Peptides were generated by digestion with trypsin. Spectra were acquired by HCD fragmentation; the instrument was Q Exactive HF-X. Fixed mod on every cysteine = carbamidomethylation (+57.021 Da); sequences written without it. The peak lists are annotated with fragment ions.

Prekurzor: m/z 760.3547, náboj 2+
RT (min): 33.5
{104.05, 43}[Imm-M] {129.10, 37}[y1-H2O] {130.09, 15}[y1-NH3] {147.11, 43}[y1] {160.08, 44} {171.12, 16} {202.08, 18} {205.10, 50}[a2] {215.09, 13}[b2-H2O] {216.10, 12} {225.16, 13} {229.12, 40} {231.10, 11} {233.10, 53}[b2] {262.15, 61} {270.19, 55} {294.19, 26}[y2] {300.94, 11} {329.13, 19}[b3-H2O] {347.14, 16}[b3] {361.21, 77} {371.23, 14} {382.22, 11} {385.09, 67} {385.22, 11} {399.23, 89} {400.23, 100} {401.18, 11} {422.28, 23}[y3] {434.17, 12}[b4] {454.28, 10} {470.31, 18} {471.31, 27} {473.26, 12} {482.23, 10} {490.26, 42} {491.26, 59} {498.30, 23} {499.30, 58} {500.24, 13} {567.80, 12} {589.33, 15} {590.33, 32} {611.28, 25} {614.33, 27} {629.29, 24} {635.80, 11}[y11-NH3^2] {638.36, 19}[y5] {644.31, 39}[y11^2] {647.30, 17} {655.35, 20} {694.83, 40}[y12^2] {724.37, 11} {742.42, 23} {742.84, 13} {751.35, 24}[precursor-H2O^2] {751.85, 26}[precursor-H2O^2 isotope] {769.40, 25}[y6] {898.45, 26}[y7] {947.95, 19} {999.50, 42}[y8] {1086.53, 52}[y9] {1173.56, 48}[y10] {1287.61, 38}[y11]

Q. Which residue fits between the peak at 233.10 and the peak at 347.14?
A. The gap amounts to 114.04; the matching residue is asparagine (N) at residue mass 114.04.

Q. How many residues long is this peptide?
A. Residues: 13.

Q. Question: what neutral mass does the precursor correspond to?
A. Multiplying (m/z − 1.00728) by 2 gives a neutral mass of 1518.695 Da.

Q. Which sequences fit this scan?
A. MTNSSTEMTDKFK [99%]

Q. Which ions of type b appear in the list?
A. b2, b3 and b4.

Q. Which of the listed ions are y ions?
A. y1, y2, y3, y5, y6, y7, y8, y9, y10, y11 and y12.

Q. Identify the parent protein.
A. Signal recognition particle receptor FtsY (ftsY, A0A1D2KXM9, Brochothrix thermosphacta), residues 11 to 23.

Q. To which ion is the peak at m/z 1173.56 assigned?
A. The ion observed at m/z 1173.56 is y10. It represents the last 10 residues (SSTEMTDKFK), charge 1+.